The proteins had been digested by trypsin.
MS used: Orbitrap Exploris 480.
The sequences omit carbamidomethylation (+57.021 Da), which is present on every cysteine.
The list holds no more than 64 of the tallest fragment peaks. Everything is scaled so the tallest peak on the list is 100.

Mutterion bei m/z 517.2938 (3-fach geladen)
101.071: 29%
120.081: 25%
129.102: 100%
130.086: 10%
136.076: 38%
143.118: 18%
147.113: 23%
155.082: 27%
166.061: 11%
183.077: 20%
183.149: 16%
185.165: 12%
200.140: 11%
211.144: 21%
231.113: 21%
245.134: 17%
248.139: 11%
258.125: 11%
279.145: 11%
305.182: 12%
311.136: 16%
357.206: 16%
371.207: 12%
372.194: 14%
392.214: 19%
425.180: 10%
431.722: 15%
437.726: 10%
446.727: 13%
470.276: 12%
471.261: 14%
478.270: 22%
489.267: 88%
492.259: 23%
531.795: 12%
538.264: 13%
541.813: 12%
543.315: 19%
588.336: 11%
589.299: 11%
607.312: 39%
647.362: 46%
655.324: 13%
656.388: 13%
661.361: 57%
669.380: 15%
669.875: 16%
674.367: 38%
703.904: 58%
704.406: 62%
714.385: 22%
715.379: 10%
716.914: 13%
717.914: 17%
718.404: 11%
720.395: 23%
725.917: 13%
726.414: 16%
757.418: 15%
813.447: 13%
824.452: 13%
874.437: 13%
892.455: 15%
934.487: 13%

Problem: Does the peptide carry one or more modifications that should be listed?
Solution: Yes. Modification list: oxidation on M11.

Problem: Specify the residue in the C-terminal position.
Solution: K, that is, lysine.

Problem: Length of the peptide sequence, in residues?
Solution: 13 residues in total.

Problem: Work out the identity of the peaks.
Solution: y1 (147.113), y4 (478.270), y5 (607.312), y6 (720.395), y8 (934.487), y9^2 (531.795), y1-H2O (129.102), y1-NH3 (130.086), y5-CH4SO (543.315), y5-H2O (589.299), b2-H2O (258.125), b3-H2O (371.207), b3-NH3 (372.194), b4-H2O (470.276), b4-NH3 (471.261), b6-NH3 (714.385), b6-H2O^2 (357.206), b7-NH3 (813.447), a1 (101.071), a2 (248.139), immonium F (120.081)

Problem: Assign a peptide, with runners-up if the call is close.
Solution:
1) QFLVKDVLEAM(+15.99)IK (99%)